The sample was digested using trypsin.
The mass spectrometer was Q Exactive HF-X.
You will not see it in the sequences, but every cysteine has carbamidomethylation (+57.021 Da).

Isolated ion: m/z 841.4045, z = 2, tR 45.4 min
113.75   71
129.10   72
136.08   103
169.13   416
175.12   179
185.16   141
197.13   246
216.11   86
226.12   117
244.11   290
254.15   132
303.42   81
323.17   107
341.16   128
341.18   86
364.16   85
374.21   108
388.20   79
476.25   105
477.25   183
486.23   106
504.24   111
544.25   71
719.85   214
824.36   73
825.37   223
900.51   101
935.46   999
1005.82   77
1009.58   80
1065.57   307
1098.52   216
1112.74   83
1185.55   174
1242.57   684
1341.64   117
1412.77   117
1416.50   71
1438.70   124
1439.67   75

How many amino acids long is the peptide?
15 residues.

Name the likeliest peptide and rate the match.
GWPVGSYPTYAEAQR (confidence 0.99)

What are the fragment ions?
immonium Y (136.08), PV-CO internal (169.13), y1 (175.12), PV internal (197.13), a2 (216.11), b2 (244.11), PVG internal (254.15), b3 (341.16), PVGS internal (341.18), y3 (374.21), y4-NH3 (486.23), PVGSY internal (504.24), y13(2+) (719.85), y8 (935.46), y9 (1098.52), y10 (1185.55), y11 (1242.57), y12 (1341.64), y13 (1438.70)

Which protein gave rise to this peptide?
Probable transmembrane protein (Rv1234, O50451, Mycobacterium tuberculosis), residues 34 to 48.

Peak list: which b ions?
b2 and b3.

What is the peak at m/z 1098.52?
The signal at m/z 1098.52 is annotated y9: the last 9 residues (YPTYAEAQR), charge 1+.

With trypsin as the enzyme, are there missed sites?
No missed sites.